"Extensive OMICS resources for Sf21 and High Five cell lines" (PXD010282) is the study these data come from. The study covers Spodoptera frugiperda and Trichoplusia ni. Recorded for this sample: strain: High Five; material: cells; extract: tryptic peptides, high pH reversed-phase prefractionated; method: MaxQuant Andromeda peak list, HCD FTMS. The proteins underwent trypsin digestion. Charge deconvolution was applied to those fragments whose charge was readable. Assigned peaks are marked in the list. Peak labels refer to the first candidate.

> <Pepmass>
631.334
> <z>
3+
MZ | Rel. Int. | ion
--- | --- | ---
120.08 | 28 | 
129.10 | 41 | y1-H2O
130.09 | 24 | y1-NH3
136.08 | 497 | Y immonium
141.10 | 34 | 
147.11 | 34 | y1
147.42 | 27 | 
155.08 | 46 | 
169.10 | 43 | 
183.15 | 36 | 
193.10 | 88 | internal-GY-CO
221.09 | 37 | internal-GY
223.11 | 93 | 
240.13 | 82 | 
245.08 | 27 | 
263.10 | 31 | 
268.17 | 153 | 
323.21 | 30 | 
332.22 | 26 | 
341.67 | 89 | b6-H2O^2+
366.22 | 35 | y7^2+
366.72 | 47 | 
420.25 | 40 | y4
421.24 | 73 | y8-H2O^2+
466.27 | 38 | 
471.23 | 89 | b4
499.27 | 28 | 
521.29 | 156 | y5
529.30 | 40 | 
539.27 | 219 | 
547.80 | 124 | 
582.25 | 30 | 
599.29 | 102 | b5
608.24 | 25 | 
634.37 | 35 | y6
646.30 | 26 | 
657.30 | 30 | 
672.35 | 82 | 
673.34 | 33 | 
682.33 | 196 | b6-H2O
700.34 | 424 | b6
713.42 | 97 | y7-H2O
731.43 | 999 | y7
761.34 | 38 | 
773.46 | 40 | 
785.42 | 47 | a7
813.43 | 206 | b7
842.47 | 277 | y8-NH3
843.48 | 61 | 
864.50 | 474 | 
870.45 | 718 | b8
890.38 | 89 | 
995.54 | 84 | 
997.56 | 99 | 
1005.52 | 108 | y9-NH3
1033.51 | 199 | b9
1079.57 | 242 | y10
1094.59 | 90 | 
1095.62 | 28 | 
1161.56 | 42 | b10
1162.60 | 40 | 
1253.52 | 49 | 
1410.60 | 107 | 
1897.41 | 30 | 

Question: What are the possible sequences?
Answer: RNAEQTLGYQPLTATTK
P(correct): 0.99
Could also be: none close

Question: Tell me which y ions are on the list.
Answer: y1, y4, y5, y6, y7 and y10.

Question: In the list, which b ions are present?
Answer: b4, b5, b6, b7, b8, b9 and b10.

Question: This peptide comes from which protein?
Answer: SFRICE_000037 (SFRICE_000037, A0A2H1V5Q0, Spodoptera frugiperda), residues 848 to 864; it is shared, with other genes numbering 2.

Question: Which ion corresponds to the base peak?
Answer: Ion: y7. m/z: 731.43. Corresponds to the last 7 residues (PLTATTK), charge 1+.